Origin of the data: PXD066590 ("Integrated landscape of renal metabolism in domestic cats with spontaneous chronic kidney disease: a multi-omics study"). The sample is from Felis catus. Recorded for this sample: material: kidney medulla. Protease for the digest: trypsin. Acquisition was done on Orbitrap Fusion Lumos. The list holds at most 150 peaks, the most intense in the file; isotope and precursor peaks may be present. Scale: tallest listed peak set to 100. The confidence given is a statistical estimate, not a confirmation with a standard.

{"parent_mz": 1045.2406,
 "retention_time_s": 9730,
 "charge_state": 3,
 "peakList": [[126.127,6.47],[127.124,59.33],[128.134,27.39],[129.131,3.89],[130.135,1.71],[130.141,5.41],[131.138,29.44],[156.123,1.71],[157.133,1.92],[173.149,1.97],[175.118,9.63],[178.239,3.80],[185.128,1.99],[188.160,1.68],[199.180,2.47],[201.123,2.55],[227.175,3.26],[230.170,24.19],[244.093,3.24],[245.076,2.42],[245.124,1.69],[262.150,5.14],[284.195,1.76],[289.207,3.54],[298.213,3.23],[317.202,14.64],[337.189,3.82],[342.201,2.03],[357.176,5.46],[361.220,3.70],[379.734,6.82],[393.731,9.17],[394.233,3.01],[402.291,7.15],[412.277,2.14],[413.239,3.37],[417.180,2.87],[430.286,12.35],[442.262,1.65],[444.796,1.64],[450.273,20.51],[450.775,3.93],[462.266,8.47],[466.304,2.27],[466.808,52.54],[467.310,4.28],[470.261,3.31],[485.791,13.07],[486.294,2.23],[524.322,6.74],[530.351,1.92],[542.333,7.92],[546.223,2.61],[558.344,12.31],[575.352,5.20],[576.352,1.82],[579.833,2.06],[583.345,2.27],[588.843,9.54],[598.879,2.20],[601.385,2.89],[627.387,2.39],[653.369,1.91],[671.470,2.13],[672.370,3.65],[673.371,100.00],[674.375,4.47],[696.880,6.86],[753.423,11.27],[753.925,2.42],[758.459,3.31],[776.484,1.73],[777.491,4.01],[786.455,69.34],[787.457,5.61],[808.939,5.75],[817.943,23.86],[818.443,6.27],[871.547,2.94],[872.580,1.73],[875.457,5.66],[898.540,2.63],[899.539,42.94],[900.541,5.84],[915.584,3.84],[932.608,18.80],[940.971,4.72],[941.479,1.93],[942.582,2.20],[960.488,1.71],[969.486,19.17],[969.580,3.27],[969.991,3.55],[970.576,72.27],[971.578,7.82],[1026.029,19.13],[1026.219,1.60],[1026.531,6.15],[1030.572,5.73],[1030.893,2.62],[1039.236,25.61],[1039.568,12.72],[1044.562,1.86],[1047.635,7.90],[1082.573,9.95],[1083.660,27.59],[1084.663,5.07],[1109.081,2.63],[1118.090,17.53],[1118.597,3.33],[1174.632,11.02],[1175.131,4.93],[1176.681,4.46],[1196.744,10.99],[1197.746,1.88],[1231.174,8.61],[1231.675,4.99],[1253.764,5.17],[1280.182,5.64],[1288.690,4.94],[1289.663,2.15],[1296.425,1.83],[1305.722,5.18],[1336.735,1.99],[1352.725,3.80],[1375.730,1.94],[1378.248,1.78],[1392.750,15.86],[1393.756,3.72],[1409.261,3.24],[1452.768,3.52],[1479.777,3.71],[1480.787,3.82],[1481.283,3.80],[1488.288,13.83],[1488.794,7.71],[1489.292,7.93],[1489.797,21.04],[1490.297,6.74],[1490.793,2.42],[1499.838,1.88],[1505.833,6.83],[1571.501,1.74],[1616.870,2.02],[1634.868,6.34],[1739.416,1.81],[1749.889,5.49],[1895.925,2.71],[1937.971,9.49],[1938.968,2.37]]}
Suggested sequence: [+229.1629]-SLQDIIAILGMDELSEEDK[+229.1629]LTVSR [confident]
Chemical formula: C130[13C]8H235N31[15N]2O46S; Theoretical neutral mass: 3132.6994 Da; Error: +0.2 ppm; Share of listed intensity explained: 83%; Bond coverage: 23 of 23; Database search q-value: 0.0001; Neutral mass: 3132.700 Da
What each peak is: 126.127 [reporter], 127.124 [reporter], 128.134 [reporter], 129.131 [reporter], 130.135 [reporter], 130.141 [reporter], 131.138 [reporter], 157.133 [internal IA-CO], 175.118 [y1], 185.128 [internal IA], 199.180 [internal II-CO], 201.123 [internal LS], 227.175 [internal II], 230.170 [whole tag], 244.093 [internal QD], 245.076 [internal DE], 245.124 [y2-NH3], 262.150 [y2], 284.195 [internal ILG], 289.207 [a1], 298.213 [internal IIA], 317.202 [b1], 342.201 [internal DII], 357.176 [internal LQD], 361.220 [y3], 402.291 [a2], 412.277 [b2-H2O], 413.239 [internal DIIA], 417.180 [internal LGMD], 430.286 [b2], 462.266 [y4], 466.808 [y6++], 467.310 [y6++ isotope], 470.261 [internal LQDI], 524.322 [y7++], 530.351 [a3], 558.344 [b3], 575.352 [y5], 576.352 [y5 isotope], 579.833 [y8-H2O++], 588.843 [y8++], 653.369 [y9++], 673.371 [b4], 674.375 [b4 isotope], 696.880 [y10++], 753.423 [y11++], 753.925 [y11++ isotope], 758.459 [a5], 786.455 [b5], 787.457 [b5 isotope], 808.939 [y12-H2O++], 817.943 [y12++], 818.443 [y12++ isotope], 871.547 [a6], 875.457 [y13++], 899.539 [b6], 900.541 [b6 isotope], 915.584 [y6-NH3], 932.608 [y6], 940.971 [y14++], 941.479 [y14++ isotope], 942.582 [a7], 960.488 [y15-H2O++], 969.486 [y15++], 969.991 [y15++ isotope], 970.576 [b7], 971.578 [b7 isotope], 1026.029 [y16++], 1026.531 [y16++ isotope], 1039.236 [parent-H2O+++], 1039.568 [parent-H2O+++ isotope], 1047.635 [y7], 1082.573 [y17++], 1083.660 [b8], 1084.663 [b8 isotope], 1109.081 [y18-H2O++], 1118.090 [y18++], 1118.597 [y18++ isotope], 1174.632 [y19++], 1175.131 [y19++ isotope], 1176.681 [y8], 1196.744 [b9], 1197.746 [b9 isotope], 1231.174 [y20++], 1231.675 [y20++ isotope], 1253.764 [b10], 1280.182 [b19++], 1288.690 [y21++], 1305.722 [y9], 1336.735 [b20++], 1352.725 [y22++], 1375.730 [y10-NH3], 1378.248 [b21-H2O++], 1392.750 [y10], 1393.756 [y10 isotope], 1409.261 [y23++], 1499.838 [b12], 1505.833 [y11], 1616.870 [y12-H2O], 1634.868 [y12], 1937.971 [y15], 1938.968 [y15 isotope]